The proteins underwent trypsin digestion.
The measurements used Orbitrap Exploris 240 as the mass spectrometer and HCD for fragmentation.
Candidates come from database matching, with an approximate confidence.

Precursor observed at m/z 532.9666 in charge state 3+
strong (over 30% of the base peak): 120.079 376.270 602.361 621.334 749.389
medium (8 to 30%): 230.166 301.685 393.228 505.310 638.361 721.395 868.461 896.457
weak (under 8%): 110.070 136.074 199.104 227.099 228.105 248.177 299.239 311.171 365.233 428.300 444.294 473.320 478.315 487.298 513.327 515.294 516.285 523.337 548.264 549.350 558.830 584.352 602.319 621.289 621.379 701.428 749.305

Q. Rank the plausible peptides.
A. (+229.16)-YLDQFVPEK(+229.16) (99%)

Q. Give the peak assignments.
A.
m/z 120.079: imm(F)
m/z 136.074: imm(Y)
m/z 199.104: PE-CO internal
m/z 227.099: PE internal
m/z 230.166: intact tag
m/z 301.685: y3++
m/z 365.233: a1
m/z 376.270: y1
m/z 393.228: b1
m/z 478.315: a2
m/z 487.298: y2-H2O
m/z 505.310: y2
m/z 584.352: y3-H2O
m/z 602.361: y3
m/z 621.334: b3
m/z 701.428: y4
m/z 721.395: a4
m/z 749.389: b4
m/z 868.461: a5
m/z 896.457: b5

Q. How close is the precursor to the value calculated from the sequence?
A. We calculate m/z 532.9728, so the error is -11.6 ppm.

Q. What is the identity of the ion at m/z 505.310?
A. The peak at m/z 505.310 is the ion y2, which here means the last 2 residues (EK), charge 1+.